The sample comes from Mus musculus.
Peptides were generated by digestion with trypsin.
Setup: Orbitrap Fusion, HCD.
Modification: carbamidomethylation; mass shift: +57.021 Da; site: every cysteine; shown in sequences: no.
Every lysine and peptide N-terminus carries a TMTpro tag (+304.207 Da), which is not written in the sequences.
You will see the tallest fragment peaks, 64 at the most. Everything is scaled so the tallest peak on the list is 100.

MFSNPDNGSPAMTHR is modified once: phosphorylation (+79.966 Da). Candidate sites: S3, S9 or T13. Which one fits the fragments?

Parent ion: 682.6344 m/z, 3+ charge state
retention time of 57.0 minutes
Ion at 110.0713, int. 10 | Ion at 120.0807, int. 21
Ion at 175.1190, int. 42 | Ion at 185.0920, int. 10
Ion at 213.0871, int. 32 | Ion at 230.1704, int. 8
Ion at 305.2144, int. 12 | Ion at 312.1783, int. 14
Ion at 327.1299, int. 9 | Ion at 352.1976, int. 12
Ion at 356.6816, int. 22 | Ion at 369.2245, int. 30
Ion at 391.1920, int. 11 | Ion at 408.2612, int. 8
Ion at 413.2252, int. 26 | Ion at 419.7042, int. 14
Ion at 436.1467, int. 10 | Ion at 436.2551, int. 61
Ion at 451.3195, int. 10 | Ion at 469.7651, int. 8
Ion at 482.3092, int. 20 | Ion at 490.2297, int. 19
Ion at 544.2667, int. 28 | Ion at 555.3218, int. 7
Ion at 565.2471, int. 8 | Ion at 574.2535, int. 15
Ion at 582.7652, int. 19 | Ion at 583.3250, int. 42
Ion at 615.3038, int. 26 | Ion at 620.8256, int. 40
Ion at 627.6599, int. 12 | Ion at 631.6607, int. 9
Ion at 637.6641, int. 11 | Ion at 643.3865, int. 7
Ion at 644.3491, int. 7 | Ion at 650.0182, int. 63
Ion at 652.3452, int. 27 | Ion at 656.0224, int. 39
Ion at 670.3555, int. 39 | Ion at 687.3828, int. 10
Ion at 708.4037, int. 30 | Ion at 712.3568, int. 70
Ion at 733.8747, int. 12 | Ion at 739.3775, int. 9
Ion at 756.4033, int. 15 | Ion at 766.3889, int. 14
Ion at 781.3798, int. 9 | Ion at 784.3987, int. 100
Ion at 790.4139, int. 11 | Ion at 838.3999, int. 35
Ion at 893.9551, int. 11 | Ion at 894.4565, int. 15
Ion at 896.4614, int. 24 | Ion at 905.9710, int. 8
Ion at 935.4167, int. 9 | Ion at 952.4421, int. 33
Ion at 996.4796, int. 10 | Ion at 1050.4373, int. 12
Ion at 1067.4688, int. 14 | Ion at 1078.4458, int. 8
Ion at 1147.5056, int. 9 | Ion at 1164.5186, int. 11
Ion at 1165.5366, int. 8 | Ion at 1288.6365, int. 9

It is S9, and not T13, that fits y3 at 413.2252, y4 at 544.2667 and y6 at 712.3568. b3 at 670.3555, b4 at 784.3987 and b6 at 996.4796: consistent with S9, not with S3. Site assignment: S9 (MFSNPDNGS[+79.9663]PAMTHR).

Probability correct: 99%
Peak annotations: 175.1190 y1 +R | 312.1783 y2 +H | 413.2252 y3 +T | 544.2667 y4 +M | 615.3038 y5 +A | 712.3568 y6 +P | 356.6816 y6++ | 436.2551 b1 +M | 583.3250 b2 +F | 670.3555 b3 +S | 784.3987 b4 +N | 996.4796 b6 +PD | 781.3798 y7-H3PO4 | 391.1920 y7-H3PO4++ | 838.3999 y8-H3PO4 | 419.7042 y8-H3PO4++ | 952.4421 y9-H3PO4 | 1067.4688 y10-H3PO4 | 1164.5186 y11-H3PO4 | 582.7652 y11-H3PO4++ | 652.3452 b3-H2O | 766.3889 b4-H2O | 408.2612 a1 | 756.4033 a4 | 185.0920 int. PD-CO | 213.0871 int. PD | 327.1299 int. NPD | 110.0713 Imm-H | 120.0807 Imm-F | 305.2144 intact tag